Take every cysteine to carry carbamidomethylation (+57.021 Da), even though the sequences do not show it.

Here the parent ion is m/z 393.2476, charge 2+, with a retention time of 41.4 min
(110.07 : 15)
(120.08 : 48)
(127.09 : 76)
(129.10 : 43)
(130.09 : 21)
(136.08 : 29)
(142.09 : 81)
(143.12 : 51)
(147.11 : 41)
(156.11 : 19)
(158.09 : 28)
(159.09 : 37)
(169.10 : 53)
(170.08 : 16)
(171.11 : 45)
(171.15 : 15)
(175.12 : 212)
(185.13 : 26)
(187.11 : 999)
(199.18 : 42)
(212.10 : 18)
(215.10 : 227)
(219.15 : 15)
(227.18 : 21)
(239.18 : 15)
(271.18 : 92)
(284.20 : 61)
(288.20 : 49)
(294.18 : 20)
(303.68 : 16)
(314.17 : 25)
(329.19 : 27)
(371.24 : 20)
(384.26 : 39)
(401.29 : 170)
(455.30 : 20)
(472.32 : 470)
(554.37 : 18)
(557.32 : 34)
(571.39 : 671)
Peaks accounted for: 175.12 y1 | 288.20 y2 | 401.29 y3 | 472.32 y4 | 571.39 y5 | 215.10 b2 | 314.17 b3 | 158.09 y1-NH3 | 271.18 y2-NH3 | 384.26 y3-NH3 | 455.30 y4-NH3 | 554.37 y5-NH3 | 187.11 a2 | 143.12 internal VA-CO | 171.11 internal VA | 185.13 internal AL | 199.18 internal LI-CO | 227.18 internal LI | 284.20 internal VAL
Putative peptide: DVVALIR
Certainty: 99%
Modifications: none | Chemical formula: C35H64N10O10 | Monoisotopic mass: 784.4807 Da | Precursor error: -0.1 ppm | Intensity explained: 83% | Bond coverage: 5 of 6 | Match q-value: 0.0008

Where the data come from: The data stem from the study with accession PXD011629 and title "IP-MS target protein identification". Experimental condition: material: SDS-PAGE gel band of immunoprecipitate; treatment: immunoprecipitation with monoclonal antibody; extract: antibody pull-down, in-gel digest. Digest: trypsin. Ion dissociation was performed by HCD.